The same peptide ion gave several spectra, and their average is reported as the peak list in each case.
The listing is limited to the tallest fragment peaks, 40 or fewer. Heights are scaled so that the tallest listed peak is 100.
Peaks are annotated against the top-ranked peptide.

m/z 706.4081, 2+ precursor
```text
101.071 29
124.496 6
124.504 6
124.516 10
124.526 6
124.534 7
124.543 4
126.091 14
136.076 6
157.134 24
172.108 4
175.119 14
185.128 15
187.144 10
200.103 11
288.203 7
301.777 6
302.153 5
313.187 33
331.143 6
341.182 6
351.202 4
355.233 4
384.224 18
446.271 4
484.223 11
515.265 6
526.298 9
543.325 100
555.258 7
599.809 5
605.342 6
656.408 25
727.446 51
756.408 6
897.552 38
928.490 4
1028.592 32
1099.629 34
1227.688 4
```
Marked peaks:
175.119: y1
288.203: y2
446.271: y4
543.325: y5
656.408: y6
727.446: y7
897.552: y8
1028.592: y9
1099.629: y10
1227.688: y11
185.128: b2
313.187: b3
384.224: b4
515.265: b5
756.408: b7
526.298: y5-17
605.342: y11-18^2
157.134: a2
172.108: QA-28 internal
200.103: QA internal
302.153: MK[Acetyl] internal
331.143: QAM internal
355.233: K[Acetyl]AI internal
101.071: Imm-Q
126.091: Imm-K(ac)-17
Putative peptide: ALQAMK[Acetyl]AIPGTIR (0.99)
Formula: C62H110N18O17S
Theoretical neutral mass: 1410.8017 Da
Share of listed intensity explained: 84%
Backbone bonds with an ion: 10 of 12
Protein: D-3-phosphoglycerate dehydrogenase (serA, P0A9T0)
Position in protein: 393-405
Protein's organism: Escherichia coli
Order taken from the database: A1-L2, G10-T11

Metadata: The sample under study is from Escherichia coli. For these spectra the fragmentation method was HCD.